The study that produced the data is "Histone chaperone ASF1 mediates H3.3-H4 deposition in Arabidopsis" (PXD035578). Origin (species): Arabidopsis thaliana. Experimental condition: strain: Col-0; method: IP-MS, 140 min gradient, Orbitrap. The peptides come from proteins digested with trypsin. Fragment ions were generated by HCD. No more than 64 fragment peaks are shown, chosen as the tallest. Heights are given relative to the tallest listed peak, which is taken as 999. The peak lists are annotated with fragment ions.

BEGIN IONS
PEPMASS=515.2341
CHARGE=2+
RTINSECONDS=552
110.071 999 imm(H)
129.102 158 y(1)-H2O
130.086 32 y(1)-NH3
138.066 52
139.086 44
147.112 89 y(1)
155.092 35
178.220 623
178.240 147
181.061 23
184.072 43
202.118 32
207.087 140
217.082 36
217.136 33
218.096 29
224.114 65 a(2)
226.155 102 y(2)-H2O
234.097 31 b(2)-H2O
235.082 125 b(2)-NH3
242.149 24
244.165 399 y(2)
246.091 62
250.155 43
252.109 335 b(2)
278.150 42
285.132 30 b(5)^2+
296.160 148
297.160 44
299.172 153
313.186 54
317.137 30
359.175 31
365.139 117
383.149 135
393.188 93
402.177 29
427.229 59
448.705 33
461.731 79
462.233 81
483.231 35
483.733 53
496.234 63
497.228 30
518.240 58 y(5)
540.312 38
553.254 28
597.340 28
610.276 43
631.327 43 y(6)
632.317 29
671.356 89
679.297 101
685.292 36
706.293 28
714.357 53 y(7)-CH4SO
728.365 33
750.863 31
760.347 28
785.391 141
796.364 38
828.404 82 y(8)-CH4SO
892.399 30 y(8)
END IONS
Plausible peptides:
* HNM[Oxidation]LGGC[Carbamidomethyl]PK	near certain
PTMs: oxidation on M3 and carbamidomethylation on C7 | Mass error: +0.5 ppm | Intensity explained: 44% | Bond coverage: 7 of 8 | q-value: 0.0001 | Protein match: Glutathione S-transferase class-mu 26 kDa isozyme (P08515) | Position in protein: 79-87 | Protein's organism: Schistosoma japonicum | Measured neutral mass: 1028.454 Da | Stretches of unproven order: G6-C7